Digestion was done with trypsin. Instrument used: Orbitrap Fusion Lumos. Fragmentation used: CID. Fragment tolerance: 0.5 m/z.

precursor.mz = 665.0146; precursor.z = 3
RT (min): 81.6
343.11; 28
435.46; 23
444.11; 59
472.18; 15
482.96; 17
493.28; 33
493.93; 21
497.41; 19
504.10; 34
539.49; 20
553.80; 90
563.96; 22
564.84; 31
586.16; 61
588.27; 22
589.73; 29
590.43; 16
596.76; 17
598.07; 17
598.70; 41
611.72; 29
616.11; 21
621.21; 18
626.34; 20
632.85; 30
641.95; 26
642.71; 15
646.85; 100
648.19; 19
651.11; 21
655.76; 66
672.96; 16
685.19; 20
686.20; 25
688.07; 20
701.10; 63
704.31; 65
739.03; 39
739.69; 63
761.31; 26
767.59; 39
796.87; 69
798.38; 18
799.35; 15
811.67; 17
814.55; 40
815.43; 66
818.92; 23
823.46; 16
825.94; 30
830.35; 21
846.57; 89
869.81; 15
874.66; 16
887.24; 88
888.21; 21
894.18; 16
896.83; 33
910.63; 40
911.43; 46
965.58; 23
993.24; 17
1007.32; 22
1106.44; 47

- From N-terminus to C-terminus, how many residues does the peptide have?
  Length: 17 residues.

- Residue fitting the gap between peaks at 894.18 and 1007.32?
  With a residue mass of 113.08, leucine or isoleucine (L/I) matches the gap of 113.14.

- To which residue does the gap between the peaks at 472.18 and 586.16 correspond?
  Taking the difference yields 113.98, in agreement with asparagine (N), residue mass 114.04.

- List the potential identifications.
  - LGYINHVPLVWDNEPAR: 99%

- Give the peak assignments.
  343.11 is y3, 444.11 is y7++, 472.18 is y4, 493.93 is y8++, 504.10 is b9++, 553.80 is b10++, 586.16 is y5, 598.70 is y10++, 646.85 is b11++, 648.19 is y11++, 701.10 is y6, 704.31 is b12++, 761.31 is b13++, 825.94 is b14++, 830.35 is y14++, 874.66 is b15++, 887.24 is y7, 888.21 is y7 iso1, 894.18 is b8, 1007.32 is b9, 1106.44 is b10

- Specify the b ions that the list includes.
  b8, b9, b10, b11, b12, b13, b14 and b15.

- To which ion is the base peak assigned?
  The signal at m/z 646.85 corresponds to b11++, namely the first 11 residues (LGYINHVPLVW), charge 2+.

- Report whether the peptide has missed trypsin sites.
  No missed sites.